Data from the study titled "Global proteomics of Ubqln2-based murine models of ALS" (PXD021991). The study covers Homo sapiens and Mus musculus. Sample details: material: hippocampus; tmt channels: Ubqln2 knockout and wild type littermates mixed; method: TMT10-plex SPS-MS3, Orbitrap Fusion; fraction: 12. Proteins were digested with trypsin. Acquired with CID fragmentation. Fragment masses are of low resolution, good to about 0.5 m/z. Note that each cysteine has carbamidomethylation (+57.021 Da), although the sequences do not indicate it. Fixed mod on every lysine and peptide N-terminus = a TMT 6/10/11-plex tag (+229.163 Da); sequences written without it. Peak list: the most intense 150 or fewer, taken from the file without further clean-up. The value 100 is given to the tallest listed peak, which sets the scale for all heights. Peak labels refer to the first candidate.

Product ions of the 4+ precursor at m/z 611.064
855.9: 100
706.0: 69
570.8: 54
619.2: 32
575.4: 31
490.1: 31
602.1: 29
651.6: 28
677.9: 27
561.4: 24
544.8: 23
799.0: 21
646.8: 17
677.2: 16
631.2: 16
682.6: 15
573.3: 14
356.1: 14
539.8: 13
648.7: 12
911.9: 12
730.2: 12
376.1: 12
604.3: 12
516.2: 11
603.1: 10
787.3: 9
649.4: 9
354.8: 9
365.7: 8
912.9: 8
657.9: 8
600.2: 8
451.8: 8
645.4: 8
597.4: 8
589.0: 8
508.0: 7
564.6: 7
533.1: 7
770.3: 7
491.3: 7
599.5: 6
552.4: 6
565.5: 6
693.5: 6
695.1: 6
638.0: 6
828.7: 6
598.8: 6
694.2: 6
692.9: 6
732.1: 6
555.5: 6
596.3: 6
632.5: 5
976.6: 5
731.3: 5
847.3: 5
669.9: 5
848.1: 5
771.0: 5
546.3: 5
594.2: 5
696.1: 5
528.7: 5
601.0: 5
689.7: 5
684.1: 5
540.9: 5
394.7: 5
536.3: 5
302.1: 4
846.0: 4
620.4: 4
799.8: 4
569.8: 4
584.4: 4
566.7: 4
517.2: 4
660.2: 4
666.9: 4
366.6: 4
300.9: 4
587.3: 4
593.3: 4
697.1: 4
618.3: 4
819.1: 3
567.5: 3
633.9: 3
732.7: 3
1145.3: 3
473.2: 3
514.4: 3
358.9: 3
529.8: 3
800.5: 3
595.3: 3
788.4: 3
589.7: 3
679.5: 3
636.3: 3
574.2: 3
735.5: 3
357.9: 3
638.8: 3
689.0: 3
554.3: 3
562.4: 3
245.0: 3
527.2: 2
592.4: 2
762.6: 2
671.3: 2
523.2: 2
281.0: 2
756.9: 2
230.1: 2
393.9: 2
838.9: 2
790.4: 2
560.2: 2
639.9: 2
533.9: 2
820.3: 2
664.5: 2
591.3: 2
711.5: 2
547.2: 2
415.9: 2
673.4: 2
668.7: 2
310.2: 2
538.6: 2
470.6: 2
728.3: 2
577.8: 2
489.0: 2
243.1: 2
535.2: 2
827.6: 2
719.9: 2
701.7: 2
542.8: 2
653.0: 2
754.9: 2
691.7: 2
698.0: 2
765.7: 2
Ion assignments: nothing assigned
Best candidate: no confident match